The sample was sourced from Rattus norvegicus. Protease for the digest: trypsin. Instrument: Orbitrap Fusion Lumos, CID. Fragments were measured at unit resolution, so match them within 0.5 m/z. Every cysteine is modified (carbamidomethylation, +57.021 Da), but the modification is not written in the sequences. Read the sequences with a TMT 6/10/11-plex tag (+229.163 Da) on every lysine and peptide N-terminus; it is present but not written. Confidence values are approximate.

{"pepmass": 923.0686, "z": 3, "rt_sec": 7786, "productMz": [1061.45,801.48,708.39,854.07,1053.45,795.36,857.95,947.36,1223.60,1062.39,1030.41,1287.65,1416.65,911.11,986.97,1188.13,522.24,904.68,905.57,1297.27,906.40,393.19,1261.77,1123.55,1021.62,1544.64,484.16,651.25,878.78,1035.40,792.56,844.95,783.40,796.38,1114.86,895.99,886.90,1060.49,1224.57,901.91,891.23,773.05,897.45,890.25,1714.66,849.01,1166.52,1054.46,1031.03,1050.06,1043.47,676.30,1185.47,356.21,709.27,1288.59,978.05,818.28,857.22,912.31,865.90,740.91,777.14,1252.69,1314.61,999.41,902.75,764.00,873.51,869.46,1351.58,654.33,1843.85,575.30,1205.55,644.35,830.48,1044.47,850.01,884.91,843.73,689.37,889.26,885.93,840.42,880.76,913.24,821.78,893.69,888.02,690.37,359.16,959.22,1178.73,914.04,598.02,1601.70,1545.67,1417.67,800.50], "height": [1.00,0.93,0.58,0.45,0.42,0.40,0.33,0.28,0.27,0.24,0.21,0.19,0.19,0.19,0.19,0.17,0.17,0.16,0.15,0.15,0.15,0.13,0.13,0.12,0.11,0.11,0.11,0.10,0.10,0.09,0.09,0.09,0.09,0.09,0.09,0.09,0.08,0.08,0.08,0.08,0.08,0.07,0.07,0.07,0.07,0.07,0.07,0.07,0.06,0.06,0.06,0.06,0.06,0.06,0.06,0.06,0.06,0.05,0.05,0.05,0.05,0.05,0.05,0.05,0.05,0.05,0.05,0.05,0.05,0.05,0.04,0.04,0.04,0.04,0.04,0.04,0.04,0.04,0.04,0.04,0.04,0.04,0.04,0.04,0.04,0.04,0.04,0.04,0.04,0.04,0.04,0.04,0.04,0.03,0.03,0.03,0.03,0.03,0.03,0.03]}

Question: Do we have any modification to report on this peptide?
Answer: None to report.

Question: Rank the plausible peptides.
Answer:
1. ESENEENPEEQGLEESGEEFAR, firm

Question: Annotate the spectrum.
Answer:
359.16	b1
393.19	y3
522.24	y4
575.30	b3
651.25	y5
676.30	y12^2+
689.37	b4
708.39	y6
709.27	y6 isotope
740.91	y13^2+
792.56	b12-H2O^2+
795.36	y7
796.38	y7 isotope
801.48	b12^2+
818.28	b5
844.95	y15-H2O^2+
854.07	y15^2+
857.95	b13^2+
911.11	y16^2+
947.36	b6
986.97	b15^2+
1021.62	b16-H2O^2+
1030.41	b16^2+
1035.40	y9-H2O
1043.47	b7-H2O
1053.45	y9
1054.46	y9 isotope
1061.45	b7
1062.39	b7 isotope
1123.55	b18^2+
1166.52	y10
1188.13	b19^2+
1223.60	y11
1224.57	y11 isotope
1261.77	b20^2+
1287.65	b9
1288.59	b9 isotope
1297.27	b21^2+
1351.58	y12
1416.65	b10
1417.67	b10 isotope
1544.64	b11
1545.67	b11 isotope
1601.70	b12
1714.66	b13
1843.85	b14